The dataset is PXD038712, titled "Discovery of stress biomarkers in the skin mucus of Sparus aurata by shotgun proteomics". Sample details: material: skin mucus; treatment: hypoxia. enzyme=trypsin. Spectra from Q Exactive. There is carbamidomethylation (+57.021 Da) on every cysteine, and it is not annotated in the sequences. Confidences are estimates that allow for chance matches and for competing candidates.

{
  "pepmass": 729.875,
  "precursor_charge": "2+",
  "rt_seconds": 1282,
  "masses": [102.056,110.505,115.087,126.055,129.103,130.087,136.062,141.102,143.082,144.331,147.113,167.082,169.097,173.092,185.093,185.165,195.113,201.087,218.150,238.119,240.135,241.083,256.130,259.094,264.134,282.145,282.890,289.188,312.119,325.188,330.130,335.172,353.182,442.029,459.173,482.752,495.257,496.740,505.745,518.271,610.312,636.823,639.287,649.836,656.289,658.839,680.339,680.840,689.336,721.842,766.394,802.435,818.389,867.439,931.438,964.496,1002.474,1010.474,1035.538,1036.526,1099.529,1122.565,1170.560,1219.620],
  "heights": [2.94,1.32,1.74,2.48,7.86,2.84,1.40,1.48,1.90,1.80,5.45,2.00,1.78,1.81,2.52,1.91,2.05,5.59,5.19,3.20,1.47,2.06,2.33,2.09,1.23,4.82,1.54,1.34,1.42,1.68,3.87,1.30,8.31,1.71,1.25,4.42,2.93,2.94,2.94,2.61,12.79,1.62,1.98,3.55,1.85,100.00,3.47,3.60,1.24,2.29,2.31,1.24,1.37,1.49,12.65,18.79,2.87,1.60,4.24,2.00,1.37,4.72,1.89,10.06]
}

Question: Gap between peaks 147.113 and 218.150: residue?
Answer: A gap of 71.037 fits alanine (A), residue mass 71.037.

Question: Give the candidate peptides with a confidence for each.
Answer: AAPPSAPTSTTTSAAK
Estimated confidence: firm

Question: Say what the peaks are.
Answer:
mz,ion
658.84,y_14^2
964.50,y_10
610.31,y_13^2
1219.62,y_13
353.18,internal-APPS
129.10,y_1-H2O
147.11,y_1
218.15,y_2
282.15,internal-PPS
1122.57,y_12
482.75,y_10^2
1035.54,y_11
649.84,y_14-H2O^2
238.12,internal-PSA-H2O
495.26,b_6
130.09,y_1-NH3
518.27,y_11^2
185.09,internal-PS
256.13,internal-PSA
766.39,y_8
195.11,internal-PP
167.08,internal-PS-H2O
143.08,b_2
1170.56,b_13
169.10,internal-AP
115.09,a_2
867.44,y_9
141.10,internal-AP-CO
240.14,b_3
289.19,y_3
264.13,internal-PPS-H2O